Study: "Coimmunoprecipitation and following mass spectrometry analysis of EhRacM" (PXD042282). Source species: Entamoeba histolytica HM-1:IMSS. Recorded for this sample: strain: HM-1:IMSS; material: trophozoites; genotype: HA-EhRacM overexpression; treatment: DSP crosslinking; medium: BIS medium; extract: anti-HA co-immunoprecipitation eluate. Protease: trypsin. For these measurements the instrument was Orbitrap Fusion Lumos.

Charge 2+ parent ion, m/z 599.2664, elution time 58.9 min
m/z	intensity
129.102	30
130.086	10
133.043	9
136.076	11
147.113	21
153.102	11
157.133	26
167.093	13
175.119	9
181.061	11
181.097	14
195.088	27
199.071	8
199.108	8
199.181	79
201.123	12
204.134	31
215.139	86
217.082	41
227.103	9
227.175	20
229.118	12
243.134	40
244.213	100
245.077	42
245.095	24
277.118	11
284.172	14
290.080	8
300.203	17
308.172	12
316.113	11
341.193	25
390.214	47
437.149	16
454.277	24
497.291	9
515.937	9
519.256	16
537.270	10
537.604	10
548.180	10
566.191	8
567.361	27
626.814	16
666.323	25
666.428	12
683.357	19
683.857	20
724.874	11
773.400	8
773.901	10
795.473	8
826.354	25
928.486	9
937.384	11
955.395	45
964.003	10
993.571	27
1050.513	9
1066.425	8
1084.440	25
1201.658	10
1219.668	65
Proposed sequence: LEEC[+57.0215]FEWGK
P(correct): 0.99
Modifications: carbamidomethylation on C4 | Elemental formula: C54H76N12O17S | Error: +0.9 ppm | Explained intensity: 33% | Source protein: Type A flavoprotein, putative (EHI_159860, C4LX61) | Measured neutral mass: 1196.518 Da | Order taken from the database: none
Fragment ions:
215.139 → a2
390.214 → y3
955.395 → y7
243.134 → b2
204.134 → y2
129.102 → y1-H2O
826.354 → y6
1084.440 → y8
666.323 → y5
147.113 → y1
519.256 → y4
437.149 → int EC[+57.0215]F
937.384 → y7-H2O
130.086 → y1-NH3
133.043 → imm C(cam)
566.191 → int EEC[+57.0215]F
1066.425 → y8-H2O
Probably co-isolated: LLDEANNTLGHPEPTEVLIGHK (4+), giving b2 227.175, y2 284.172, y3 341.193, y4 454.277, y5 567.361, y6 666.428, y7 795.473, y9 993.571, y11 1219.668